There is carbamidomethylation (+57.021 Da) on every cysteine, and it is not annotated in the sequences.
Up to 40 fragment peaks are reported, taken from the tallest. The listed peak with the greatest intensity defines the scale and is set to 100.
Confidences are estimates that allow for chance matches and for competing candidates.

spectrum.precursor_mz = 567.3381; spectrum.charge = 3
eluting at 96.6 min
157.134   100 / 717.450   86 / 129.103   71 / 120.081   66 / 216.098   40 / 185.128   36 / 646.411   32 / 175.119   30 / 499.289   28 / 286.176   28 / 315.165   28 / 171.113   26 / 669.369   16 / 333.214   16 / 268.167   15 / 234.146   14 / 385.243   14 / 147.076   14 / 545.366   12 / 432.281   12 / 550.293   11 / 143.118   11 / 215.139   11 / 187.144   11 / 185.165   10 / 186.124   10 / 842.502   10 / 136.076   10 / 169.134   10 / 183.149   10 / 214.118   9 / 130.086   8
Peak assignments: 234.146 y(2) +SK | 333.214 y(3) +V | 432.281 y(4) +V | 545.366 y(5) +L | 646.411 y(6) +T | 717.450 y(7) +A | 185.128 b(2) +AI | 286.176 b(3) +T | 499.289 b(5) +NV | 129.103 y(1)-H2O | 130.086 y(1)-NH3 | 268.167 b(3)-H2O | 157.134 a(2) | 143.118 int IG-CO | 171.113 int IG | 186.124 int NV-CO | 187.144 int IT-CO | 214.118 int NV | 215.139 int IT | 216.098 int TN | 315.165 int TNV | 385.243 int VATL
Rank 1: AITNVIGNTVATLVVSK
Probability correct: 99%
Modifications: none
Elemental formula: C75H134N20O24
Explained intensity: 77%
Backbone bonds with an ion: 9 of 16
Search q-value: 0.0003
Observed mass: 1698.992 Da
Order taken from the database: A1-I2, N4-V5, I6-V10, S16-K17

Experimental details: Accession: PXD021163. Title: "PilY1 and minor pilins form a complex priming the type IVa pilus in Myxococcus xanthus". Species sampled: Myxococcus xanthus DK 1622. Recorded for this sample: strain: DK1622 derivative. Digestion of the proteins employed trypsin. Source instrument: Q Exactive.